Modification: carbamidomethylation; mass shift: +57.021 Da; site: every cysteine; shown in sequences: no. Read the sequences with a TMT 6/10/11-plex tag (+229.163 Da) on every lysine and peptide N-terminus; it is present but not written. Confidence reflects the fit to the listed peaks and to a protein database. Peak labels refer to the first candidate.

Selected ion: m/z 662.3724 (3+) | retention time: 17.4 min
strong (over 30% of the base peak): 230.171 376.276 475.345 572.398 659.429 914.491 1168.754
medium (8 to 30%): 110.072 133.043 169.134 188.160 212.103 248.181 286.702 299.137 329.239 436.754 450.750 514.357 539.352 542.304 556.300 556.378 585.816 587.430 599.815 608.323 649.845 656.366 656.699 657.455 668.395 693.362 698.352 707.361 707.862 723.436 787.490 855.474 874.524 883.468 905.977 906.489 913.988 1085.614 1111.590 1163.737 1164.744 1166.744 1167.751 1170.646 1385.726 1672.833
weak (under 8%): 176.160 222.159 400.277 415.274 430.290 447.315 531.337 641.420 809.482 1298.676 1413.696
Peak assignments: y1 +K (376.28), y2 +V (475.35), y3 +P (572.40), y3^2 (286.70), y4 +S (659.43), y5 +Q (787.49), y6 +S (874.52), y8 +PN (1085.61), b2 +GL (400.28), b3 +R (556.38), b6^2 +PSC (450.75), b8 +PN (1111.59), b8^2 (556.30), b9^2 +S (599.82), b11^2 +QS (707.36), y4-18 (641.42), b3-17 (539.35), b5-17 (723.44), b6-17 (883.47), b11-18^2 (698.35), p-18^3 (656.37), p-17^3 (656.70), int(PN) (212.10), int(PNS) (299.14), imm. C(cam) (133.04), intact tag (230.17), b11^2+i (707.86)
Best candidate: GLRPSCPNSQSPVK
Estimated probability: 99%
Runners-up: -
Precursor mass error: +1.2 ppm | Matched intensity: 56% | Stretches of unproven order: G1-L2, P4-C6, P7-N8

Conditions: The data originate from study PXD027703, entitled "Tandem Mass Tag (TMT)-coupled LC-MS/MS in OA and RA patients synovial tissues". This one is from Homo sapiens. The sample: run type: fraction series; material: synovial tissue; mixed groups: rheumatoid arthritis pools and osteoarthritis pools; extract: high pH reversed-phase peptide fraction. The digest was prepared with trypsin. Instrument used: Q Exactive. Fragmentation used: HCD.